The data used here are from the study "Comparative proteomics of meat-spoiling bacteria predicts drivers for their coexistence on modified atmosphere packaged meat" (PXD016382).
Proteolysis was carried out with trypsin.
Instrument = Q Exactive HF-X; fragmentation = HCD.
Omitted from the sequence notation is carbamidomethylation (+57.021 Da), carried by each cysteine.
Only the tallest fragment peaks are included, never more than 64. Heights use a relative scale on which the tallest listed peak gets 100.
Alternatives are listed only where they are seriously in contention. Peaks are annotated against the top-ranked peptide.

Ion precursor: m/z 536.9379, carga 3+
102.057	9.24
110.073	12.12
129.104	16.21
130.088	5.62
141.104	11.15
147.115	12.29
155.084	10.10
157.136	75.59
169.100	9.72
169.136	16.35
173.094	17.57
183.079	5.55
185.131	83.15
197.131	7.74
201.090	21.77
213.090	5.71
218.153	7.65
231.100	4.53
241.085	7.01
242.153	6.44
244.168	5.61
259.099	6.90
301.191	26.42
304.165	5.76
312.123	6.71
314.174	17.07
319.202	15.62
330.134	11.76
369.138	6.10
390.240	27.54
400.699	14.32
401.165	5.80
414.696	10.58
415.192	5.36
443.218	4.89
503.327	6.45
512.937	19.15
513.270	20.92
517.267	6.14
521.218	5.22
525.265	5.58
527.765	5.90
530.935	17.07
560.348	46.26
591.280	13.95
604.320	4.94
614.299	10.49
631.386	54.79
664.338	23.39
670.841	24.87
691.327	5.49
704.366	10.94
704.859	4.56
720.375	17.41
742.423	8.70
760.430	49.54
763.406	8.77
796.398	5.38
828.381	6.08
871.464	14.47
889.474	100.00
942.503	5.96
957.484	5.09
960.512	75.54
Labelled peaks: 301.191 -> y3, 664.338 -> y6, 201.090 -> b2, 173.094 -> a2, 530.935 -> precursor-H2O^3+, 129.104 -> y1-H2O, 147.115 -> y1, 110.073 -> Imm-H, 414.696 -> b8-H2O^2+, 102.057 -> a1, 763.406 -> y7, 517.267 -> y5, 828.381 -> b8-H2O, 130.088 -> y1-NH3, 244.168 -> y2, 183.079 -> b2-H2O, 691.327 -> b7-H2O, 415.192 -> b8-NH3^2+, 521.218 -> b5-H2O, 957.484 -> y9, 604.320 -> y11^2+, 704.859 -> y13^2+
Best hit: EANSHLGHVFTDGPK [confident, 99%]
Modifications: none
Molecular formula: C70H105N21O23
Precursor error: +14.1 ppm
Backbone bonds with an ion: 9 of 14
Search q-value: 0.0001
From protein: Peptide methionine sulfoxide reductase MsrB (msrB, A0AAW9JXP9)